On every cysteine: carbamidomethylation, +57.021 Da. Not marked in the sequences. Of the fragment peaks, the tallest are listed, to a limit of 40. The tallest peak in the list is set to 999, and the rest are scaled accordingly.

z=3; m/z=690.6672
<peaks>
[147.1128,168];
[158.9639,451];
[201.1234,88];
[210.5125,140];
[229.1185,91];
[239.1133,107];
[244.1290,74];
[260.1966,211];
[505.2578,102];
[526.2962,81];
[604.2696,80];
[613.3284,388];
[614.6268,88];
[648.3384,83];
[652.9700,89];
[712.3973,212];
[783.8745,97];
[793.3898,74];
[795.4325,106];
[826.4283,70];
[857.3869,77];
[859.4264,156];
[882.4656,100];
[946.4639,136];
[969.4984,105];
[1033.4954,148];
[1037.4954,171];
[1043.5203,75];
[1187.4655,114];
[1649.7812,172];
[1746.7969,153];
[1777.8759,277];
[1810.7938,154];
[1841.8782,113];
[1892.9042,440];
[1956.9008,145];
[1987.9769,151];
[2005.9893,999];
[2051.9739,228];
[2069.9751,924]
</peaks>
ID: IDKM[+15.9949]KEEFSSM[+15.9949]VSHELK
Conf.: confident, 99%
Close rivals: none found
Mods: oxidation on M4 and oxidation on M11 | Chemical formula: C88H144N22O31S2 | Theoretical neutral mass: 2068.9809 Da | Intensity explained: 65% | Bond coverage: 12 of 16 | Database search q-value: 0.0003 | Taxon: Nitrososphaera viennensis | Order not shown by the fragments: K5-F8, H14-E15
Assigned peaks: 147.1128 [y1]; 201.1234 [a2]; 229.1185 [b2]; 260.1966 [y2]; 526.2962 [y4]; 613.3284 [y5]; 614.6268 [y15+++]; 652.9700 [y16+++]; 712.3973 [y6]; 783.8745 [y13++]; 795.4325 [y7-CH4SO]; 826.4283 [b7-CH4SO]; 857.3869 [y14++]; 859.4264 [y7]; 882.4656 [y8-CH4SO]; 946.4639 [y8]; 969.4984 [y9-CH4SO]; 1033.4954 [y9]; 1037.4954 [b8]; 1649.7812 [y14-CH4SO]; 1746.7969 [b15-CH4SO]; 1777.8759 [y15-CH4SO]; 1810.7938 [b15]; 1841.8782 [y15]; 1892.9042 [y16-CH4SO]; 1956.9008 [y16]; 2069.9751 [precursor]

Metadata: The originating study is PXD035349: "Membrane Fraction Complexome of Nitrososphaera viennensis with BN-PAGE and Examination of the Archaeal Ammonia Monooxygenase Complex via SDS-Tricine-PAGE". Taxon: Nitrososphaera viennensis EN76. Sample conditions: strain: EN76; material: membrane fraction; medium: freshwater medium with ammonium chloride and pyruvate; setting: continuous bioreactor culture; extract: n-dodecyl-beta-D-maltoside solubilised membrane proteins, gel bands. Proteins were subjected to digestion with trypsin. Instrument for these spectra: Q Exactive HF. Fragment peaks have been charge-reduced to 1+ wherever their charge could be determined.